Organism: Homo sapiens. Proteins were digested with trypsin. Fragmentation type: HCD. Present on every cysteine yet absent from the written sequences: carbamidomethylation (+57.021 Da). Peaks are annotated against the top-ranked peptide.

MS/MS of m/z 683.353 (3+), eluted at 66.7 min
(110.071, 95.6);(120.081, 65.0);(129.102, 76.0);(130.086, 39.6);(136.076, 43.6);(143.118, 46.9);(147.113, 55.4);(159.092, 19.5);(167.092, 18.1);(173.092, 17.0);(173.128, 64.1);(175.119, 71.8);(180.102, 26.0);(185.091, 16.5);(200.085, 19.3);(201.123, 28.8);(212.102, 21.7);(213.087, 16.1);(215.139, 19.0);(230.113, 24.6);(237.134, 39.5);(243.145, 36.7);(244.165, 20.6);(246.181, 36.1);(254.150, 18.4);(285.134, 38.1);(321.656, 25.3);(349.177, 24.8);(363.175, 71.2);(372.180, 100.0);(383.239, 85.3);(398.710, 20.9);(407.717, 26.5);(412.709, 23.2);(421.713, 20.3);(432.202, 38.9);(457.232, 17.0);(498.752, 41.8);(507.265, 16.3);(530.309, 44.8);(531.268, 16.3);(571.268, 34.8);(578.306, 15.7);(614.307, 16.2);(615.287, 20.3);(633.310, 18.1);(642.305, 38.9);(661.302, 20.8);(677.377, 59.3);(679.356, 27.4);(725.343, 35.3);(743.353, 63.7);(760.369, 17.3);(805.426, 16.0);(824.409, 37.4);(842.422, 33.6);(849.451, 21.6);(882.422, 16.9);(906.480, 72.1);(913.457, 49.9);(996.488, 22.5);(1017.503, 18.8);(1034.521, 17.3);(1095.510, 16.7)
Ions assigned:
* 147.11 = y1+
* 246.18 = y2+
* 383.24 = y3+
* 530.31 = y4+
* 677.38 = y5+
* 805.43 = y6+
* 906.48 = y7+
* 571.27 = b4+
* 642.31 = b5+
* 321.66 = b5++
* 743.35 = b6+
* 372.18 = b6++
* 842.42 = b7+
* 421.71 = b7++
* 913.46 = b8+
* 457.23 = b8++
* 129.10 = y1-H2O+
* 130.09 = y1-NH3+
* 1017.50 = y8-NH3+
* 725.34 = b6-H2O+
* 363.18 = b6-H2O++
* 824.41 = b7-H2O+
* 412.71 = b7-H2O++
* 996.49 = b9-H2O+
* 498.75 = b9-H2O++
* 614.31 = a5+
* 173.09 = int. AT
* 173.13 = int. TV-CO
* 201.12 = int. TV
* 212.10 = int. TQ-H2O
* 230.11 = int. TQ
* 237.13 = int. HV
* 285.13 = int. FH
* 432.20 = int. FFH
* 531.27 = int. FFHV
* 110.07 = imm. H
* 120.08 = imm. F
Best candidate: (ac)-IMFHATVATQTQFFHVK - 99%
Modified residues: acetylation on the N-terminus
Calculated mass: 2047.0350 Da
Matched intensity: 71%
Bonds covered: 12 of 16
From protein: Gamma-interferon-inducible protein 16 (IFI16, Q16666)
Species: Homo sapiens
Neutral mass: 2047.037 Da